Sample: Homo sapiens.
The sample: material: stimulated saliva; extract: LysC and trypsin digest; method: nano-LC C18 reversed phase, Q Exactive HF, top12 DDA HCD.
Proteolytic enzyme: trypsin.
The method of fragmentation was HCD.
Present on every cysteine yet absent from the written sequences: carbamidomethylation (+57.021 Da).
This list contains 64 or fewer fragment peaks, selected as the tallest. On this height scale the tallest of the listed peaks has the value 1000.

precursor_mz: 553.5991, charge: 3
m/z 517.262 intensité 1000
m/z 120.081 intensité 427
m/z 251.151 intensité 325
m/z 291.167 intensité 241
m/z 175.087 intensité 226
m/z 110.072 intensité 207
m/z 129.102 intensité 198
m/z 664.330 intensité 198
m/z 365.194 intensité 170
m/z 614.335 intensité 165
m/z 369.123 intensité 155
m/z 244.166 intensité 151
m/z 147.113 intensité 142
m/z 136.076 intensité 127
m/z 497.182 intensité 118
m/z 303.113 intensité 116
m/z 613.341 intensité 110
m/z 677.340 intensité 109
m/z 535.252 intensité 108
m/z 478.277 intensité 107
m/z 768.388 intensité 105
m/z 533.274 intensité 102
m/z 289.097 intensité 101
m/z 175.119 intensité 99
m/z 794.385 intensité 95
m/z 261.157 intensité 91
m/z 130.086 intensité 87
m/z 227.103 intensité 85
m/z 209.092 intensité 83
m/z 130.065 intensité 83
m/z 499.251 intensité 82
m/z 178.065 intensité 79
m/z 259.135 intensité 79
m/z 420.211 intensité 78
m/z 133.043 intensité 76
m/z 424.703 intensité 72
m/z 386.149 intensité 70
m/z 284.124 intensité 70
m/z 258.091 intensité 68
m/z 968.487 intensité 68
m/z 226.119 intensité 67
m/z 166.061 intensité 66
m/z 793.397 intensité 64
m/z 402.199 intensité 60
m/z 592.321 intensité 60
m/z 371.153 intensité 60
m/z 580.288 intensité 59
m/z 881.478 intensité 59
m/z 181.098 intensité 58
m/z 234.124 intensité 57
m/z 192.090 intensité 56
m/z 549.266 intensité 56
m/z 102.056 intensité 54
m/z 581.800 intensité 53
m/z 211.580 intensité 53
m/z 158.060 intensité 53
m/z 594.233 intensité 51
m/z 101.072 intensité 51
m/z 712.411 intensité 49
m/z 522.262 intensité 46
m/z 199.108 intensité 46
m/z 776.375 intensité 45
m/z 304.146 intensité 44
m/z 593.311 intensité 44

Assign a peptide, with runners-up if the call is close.
[Gln->pyro-Glu]-QPCQPPPQEPCIPK [fairly confident]

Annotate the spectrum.
147.113 y1
244.166 y2
614.335 y5
968.487 y8
533.274 y9^2
581.800 y10^2
209.092 b2
369.123 b3
497.182 b4
594.233 b5
129.102 y1-18
130.086 y1-17
181.098 a2
101.072 imm. Q
102.056 imm. E
133.043 imm. C(cam)

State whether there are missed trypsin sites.
Missed cleavages: none.